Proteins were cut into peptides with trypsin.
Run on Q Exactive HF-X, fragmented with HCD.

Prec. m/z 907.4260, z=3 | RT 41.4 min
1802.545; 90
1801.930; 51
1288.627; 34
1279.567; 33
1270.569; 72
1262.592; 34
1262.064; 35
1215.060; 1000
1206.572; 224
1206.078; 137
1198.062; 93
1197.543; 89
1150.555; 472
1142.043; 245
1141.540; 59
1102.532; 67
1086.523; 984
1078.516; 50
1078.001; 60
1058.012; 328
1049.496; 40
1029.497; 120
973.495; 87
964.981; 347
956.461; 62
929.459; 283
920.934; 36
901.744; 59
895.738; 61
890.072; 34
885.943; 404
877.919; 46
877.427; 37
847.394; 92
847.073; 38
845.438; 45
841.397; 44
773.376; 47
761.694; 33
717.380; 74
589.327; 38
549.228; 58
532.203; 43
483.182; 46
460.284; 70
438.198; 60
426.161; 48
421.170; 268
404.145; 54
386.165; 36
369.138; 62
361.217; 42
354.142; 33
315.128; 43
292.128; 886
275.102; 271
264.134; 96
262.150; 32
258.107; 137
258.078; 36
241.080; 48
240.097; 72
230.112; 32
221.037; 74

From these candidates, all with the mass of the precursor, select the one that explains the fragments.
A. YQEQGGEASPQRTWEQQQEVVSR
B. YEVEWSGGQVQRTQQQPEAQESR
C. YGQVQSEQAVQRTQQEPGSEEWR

Answer: A

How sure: 0.99
Assignments:
230.112 → int QE-CO
240.097 → int QE-H2O
258.107 → int QE
262.150 → y2
264.134 → a2
275.102 → b2-NH3
292.128 → b2
315.128 → int EQG
361.217 → y3
386.165 → int QEQ
404.145 → b3-NH3
421.170 → b3
460.284 → y4
532.203 → b4-NH3
549.228 → b4
589.327 → y5
717.380 → y6
773.376 → y12^2+
845.438 → y7
877.427 → y14-NH3^2+
885.943 → y14^2+
901.744 → precursor-NH3^3+
920.934 → y15-NH3^2+
929.459 → y15^2+
956.461 → y8-NH3
964.981 → y16^2+
973.495 → y8
1029.497 → y17^2+
1049.496 → y18-NH3^2+
1058.012 → y18^2+
1078.001 → y19-NH3^2+
1086.523 → y19^2+
1102.532 → y9
1141.540 → y20-H2O^2+
1142.043 → y20-NH3^2+
1150.555 → y20^2+
1206.078 → y21-H2O^2+
1206.572 → y21-NH3^2+
1215.060 → y21^2+
1270.569 → y22-NH3^2+
1288.627 → y10